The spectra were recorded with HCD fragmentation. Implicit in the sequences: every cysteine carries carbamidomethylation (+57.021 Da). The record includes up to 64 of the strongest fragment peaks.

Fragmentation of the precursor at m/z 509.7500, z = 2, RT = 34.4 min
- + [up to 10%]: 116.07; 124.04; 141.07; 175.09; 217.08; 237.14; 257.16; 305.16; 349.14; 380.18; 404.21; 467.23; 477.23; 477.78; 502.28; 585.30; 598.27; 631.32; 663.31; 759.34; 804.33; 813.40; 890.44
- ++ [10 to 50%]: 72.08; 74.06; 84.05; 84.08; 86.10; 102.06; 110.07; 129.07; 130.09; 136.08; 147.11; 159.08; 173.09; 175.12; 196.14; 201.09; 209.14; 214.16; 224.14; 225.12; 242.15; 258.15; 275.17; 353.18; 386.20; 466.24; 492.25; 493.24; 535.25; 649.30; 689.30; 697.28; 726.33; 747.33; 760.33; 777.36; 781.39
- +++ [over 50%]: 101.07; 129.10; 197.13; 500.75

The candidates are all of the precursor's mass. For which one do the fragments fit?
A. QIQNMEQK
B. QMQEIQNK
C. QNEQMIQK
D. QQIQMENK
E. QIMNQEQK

The answer is A. Number of matched b and y ions: 8 for A, 2 for B, 3 for C, 3 for D and 6 for E.

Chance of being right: 0.90
Peak annotations: 147.11 y1, 275.17 y2, 404.21 y3, 535.25 y4, 649.30 y5, 777.36 y6, 890.44 y7, 242.15 b2, 129.10 y1-H2O, 130.09 y1-NH3, 257.16 y2-H2O, 258.15 y2-NH3, 386.20 y3-H2O, 759.34 y6-H2O, 760.33 y6-NH3, 380.18 y6-H2O^2+, 224.14 b2-H2O, 225.12 b2-NH3, 353.18 b3-NH3, 466.24 b4-H2O, 467.23 b4-NH3, 598.27 b5-NH3, 726.33 b6-H2O, 101.07 a1, 214.16 a2, 500.75 p-H2O^2+, 84.05 imm E-H2O, 84.08 imm K-NH3, 86.10 imm L/I, 102.06 imm E